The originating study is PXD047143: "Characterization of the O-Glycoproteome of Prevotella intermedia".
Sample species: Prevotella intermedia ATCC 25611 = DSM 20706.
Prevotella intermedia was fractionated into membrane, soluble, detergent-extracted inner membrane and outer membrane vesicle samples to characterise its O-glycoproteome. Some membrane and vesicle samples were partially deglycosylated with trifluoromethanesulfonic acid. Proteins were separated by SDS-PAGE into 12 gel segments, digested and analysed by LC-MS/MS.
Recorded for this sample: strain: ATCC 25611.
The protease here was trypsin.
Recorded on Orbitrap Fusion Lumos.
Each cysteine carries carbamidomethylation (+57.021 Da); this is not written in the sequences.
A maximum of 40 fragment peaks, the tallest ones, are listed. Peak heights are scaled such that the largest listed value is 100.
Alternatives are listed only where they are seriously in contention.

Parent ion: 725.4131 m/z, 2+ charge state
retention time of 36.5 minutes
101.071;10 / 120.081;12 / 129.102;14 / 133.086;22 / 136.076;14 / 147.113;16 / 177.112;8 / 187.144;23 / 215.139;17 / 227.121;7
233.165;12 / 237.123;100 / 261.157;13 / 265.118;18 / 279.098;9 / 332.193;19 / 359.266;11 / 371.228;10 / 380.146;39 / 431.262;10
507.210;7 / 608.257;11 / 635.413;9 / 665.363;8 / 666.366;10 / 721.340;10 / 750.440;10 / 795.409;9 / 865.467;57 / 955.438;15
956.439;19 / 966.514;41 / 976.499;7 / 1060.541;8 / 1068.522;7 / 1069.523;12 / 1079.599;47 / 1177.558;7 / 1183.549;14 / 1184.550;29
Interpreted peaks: 147.113 = y1, 359.266 = y3, 635.413 = y5, 750.440 = y6, 865.467 = y7, 966.514 = y8, 1079.599 = y9, 371.228 = b3, 129.102 = y1-H2O, 215.139 = a2, 507.210 = DDYI internal, 136.076 = imm(Y)
First choice: IEKLTDDYILVK
Confidence: 99%
Calculated monoisotopic mass: 1448.8126 Da
Matched intensity: 35%
Bonds covered: 7 of 11
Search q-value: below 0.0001
Likely interfering peptide: TYDLCESFVANK (2+), giving 261.157 = y2, 265.118 = b2, 332.193 = y3, 380.146 = b3, 431.262 = y4, 665.363 = y6